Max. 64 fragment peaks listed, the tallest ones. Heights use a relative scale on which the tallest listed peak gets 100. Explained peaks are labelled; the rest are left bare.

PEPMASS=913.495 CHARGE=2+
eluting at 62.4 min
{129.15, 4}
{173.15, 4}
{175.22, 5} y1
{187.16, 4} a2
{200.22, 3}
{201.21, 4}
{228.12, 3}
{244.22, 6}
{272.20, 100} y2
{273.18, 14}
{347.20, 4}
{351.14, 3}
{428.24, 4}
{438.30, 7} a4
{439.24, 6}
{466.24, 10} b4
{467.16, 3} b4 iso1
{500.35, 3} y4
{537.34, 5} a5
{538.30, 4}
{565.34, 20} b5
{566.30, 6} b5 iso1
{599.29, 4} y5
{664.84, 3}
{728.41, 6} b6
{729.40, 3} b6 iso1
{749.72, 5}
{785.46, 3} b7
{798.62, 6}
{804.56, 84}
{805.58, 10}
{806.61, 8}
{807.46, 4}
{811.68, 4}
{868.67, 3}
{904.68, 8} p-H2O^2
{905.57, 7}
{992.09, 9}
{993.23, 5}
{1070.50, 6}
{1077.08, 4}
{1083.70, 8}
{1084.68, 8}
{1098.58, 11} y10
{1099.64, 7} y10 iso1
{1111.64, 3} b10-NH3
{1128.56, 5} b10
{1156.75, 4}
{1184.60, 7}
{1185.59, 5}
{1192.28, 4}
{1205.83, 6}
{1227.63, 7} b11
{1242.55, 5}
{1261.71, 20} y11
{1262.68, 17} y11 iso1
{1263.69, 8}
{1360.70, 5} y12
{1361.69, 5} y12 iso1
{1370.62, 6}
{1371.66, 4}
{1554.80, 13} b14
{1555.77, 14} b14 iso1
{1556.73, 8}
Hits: {"TLNHVYGTELVVLDPR": "99%"}
Theoretical neutral mass: 1824.9734 Da | Bonds covered: 9 of 15 | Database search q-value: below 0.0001 | Species: Mus musculus

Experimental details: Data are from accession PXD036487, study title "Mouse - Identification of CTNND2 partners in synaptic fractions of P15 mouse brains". Organism(s): Mus musculus. Sample details: strain: Swiss; material: brain synaptic membrane fraction; time: postnatal day 15. Protease for the digest: trypsin. Note that the data were acquired on Orbitrap Fusion with HCD fragmentation. Fragment m/z values are accurate only to about 0.5.